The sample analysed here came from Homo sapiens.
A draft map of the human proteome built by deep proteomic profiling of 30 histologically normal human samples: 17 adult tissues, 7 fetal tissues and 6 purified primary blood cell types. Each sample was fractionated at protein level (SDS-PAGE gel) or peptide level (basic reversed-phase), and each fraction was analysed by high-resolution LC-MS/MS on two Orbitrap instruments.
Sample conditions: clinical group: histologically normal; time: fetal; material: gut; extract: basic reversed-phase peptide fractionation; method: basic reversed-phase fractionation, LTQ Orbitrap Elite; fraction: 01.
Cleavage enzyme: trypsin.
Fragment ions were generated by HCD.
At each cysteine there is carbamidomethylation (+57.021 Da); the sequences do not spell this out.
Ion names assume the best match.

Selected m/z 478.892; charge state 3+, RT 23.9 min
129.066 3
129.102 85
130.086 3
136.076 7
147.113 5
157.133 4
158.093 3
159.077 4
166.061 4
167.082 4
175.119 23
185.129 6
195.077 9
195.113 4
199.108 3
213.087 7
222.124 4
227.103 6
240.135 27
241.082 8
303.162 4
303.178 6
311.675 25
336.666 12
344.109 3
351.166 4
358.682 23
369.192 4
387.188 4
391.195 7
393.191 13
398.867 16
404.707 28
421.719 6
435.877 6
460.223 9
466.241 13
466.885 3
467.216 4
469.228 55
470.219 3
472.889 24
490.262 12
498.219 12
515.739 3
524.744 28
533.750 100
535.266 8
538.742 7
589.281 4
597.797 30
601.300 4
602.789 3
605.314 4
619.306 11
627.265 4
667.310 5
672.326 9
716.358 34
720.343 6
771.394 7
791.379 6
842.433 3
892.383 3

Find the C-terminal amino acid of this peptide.
Arginine, R.

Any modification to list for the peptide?
Yes, it carries cyclisation to pyroglutamate on the N-terminus.

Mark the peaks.
y8 2+ 533.750
y7 2+ 469.228
y9 2+ 597.797
y8-H2O 2+ 524.744
y6 2+ 404.707
y4 2+ 311.675
parent-H2O 3+ 472.889
y1 175.119
y9 3+ 398.867
y3 466.241
b4 498.219
y7-H2O 2+ 460.223
b2 241.082
imm(Y) 136.076
a2 213.087
y2 303.178
y5-NH3 720.343
y6-NH3 791.379
int. EKE 387.188
b3-H2O 351.166
y9-NH3 2+ 589.281
y5 2+ 369.192
b5 627.265
y4-NH3 2+ 303.162
y4-NH3 605.314
y1-NH3 158.093

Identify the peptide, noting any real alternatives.
[Gln->pyro-Glu]-QEKEEADRYQR
Match confidence: 99%